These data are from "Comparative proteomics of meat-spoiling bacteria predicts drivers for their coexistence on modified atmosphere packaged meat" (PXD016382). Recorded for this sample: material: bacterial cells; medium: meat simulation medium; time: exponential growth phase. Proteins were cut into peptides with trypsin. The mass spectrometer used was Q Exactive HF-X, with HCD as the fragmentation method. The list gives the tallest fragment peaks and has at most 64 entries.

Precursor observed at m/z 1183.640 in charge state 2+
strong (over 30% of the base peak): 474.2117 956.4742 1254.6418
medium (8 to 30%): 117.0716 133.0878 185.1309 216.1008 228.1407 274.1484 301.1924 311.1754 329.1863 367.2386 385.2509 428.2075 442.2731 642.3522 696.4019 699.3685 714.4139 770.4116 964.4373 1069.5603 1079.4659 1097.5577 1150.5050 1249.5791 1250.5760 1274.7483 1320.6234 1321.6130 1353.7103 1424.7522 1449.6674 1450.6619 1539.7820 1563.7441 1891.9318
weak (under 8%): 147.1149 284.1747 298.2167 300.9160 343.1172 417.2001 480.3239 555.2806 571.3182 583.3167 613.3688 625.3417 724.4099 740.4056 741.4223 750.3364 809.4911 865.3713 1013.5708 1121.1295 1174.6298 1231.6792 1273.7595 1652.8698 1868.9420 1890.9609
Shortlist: {"ALLSLDTIDAVANIGEAGNMLHK": 0.99}
Mods: none
Formula: C102H172N28O34S
Matched intensity: 36%
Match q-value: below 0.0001
Stretches of unproven order: A1-L2, A12-N13, G15-E16, N19-L21
Peak annotations:
147.1149,y1
185.1309,b2
284.1747,y2
298.2167,b3
367.2386,b4-H2O
385.2509,b4
480.3239,b5-H2O
613.3688,b6
642.3522,y5
696.4019,b7-H2O
699.3685,y6
714.4139,b7
770.4116,y7
809.4911,b8-H2O
956.4742,y9
1013.5708,b10
1069.5603,y10
1174.6298,precursor-H2O^2
1254.6418,y12
1353.7103,y13
1424.7522,y14
1539.7820,y15
1652.8698,y16
1868.9420,y18